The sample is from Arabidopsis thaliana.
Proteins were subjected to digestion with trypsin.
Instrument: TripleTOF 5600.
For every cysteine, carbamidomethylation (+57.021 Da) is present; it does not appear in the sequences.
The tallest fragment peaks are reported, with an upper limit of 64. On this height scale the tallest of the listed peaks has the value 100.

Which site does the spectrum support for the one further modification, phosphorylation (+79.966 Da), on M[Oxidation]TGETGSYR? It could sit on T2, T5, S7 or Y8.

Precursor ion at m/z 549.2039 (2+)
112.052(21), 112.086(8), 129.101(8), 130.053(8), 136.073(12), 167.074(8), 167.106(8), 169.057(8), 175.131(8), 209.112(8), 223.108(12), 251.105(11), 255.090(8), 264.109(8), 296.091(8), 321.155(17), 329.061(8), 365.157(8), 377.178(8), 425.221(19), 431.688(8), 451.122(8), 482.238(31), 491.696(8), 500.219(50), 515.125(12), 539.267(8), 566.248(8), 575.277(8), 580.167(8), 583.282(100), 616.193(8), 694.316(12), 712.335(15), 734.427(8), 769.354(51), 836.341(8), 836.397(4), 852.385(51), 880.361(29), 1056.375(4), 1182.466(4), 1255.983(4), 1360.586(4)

y5 at 583.282, y6 at 712.335 and y7 at 769.354 can be explained by T2 but not by T5. Fits T2, not S7: y4 at 482.238, y5 at 583.282 and y7 at 769.354. Checked against y4 at 482.238, y5 at 583.282 and y7 at 769.354: T2 fits, no fit for Y8. The site is T2: M[Oxidation]T[Phospho]GETGSYR.

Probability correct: 99%
Interpreted peaks:
mz,ion
136.073,imm Y
223.108,SY-CO internal
251.105,SY internal
321.155,y2-NH3
329.061,b2
425.221,y3
482.238,y4
500.219,precursor-H3PO4^2
515.125,b4
566.248,y5-NH3
583.282,y5
694.316,y6-H2O
712.335,y6
769.354,y7
852.385,y8-H3PO4